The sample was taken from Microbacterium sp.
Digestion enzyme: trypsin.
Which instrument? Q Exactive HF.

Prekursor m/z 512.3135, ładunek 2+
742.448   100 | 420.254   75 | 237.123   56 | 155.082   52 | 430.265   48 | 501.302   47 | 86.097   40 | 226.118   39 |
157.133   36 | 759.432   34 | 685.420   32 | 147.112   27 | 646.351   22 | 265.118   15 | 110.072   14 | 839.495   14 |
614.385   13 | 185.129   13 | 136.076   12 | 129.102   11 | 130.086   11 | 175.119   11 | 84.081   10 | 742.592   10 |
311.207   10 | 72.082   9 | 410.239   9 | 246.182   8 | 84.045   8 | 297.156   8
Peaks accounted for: 72.08 immonium V, 84.08 immonium K-NH3, 86.10 immonium L/I, 129.10 y1-H2O, 130.09 y1-NH3, 147.11 y1, 155.08 internal-PG, 157.13 a2, 185.13 b2, 226.12 internal-APG, 246.18 y2, 297.16 internal-APGA, 410.24 b5, 420.25 y9++, 430.27 y4, 501.30 y5, 614.39 y6, 685.42 y7, 742.45 y8, 839.50 y9
Match: LAPGAIAPSVK
Confidence: confident
Elemental formula: C47H82N12O13; Precursor mass error: +0.0 ppm; Explained intensity: 76%; Cleavages seen: 8 of 10; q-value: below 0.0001; Order not fixed by the main ion series: L1-A2, P8-S9